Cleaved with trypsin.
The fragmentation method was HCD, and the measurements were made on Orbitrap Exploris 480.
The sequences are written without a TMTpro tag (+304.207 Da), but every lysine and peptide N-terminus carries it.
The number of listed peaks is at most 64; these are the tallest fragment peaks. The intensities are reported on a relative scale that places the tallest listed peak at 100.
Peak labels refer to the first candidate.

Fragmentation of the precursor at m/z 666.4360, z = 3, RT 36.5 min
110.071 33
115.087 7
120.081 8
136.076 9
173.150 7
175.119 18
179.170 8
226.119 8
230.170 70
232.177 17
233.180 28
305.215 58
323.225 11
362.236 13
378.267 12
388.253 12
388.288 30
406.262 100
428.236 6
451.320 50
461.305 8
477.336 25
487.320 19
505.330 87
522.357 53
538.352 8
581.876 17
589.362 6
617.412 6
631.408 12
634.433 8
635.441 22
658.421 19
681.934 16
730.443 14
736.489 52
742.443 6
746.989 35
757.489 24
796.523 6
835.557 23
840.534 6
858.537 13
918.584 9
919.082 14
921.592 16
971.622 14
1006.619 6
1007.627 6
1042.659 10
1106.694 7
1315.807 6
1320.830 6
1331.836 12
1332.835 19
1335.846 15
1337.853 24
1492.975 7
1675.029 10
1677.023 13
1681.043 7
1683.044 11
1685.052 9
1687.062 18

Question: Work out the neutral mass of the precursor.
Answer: 1996.286 Da, i.e. (m/z − 1.00728) × 3.

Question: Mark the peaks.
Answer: PQ internal = 226.12, tag ion = 305.22, a1 = 378.27, b1 = 406.26, y1 = 451.32, a2 = 477.34, b2-H2O = 487.32, b2 = 505.33, y2 = 522.36, b5++ = 581.88, b6++ = 631.41, y6++ = 634.43, y3 = 635.44, PQK internal = 658.42, b7++ = 681.93, b4 = 730.44, y4 = 736.49, y8++ = 746.99, VPQK internal = 757.49, y9++ = 796.52, y5 = 835.56, PQKVT internal = 858.54, PQKVTI internal = 971.62, y8 = 1492.98

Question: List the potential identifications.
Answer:
- TVPQKVTIAK (prob. 0.99)

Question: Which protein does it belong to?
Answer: Density-regulated protein (DENR, O43583), residues 110 to 119.

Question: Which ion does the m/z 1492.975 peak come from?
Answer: Identity of m/z 1492.975: y8 - the last 8 residues (PQKVTIAK), charge 1+.

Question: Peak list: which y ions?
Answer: y1, y2, y3, y4, y5, y6, y8 and y9.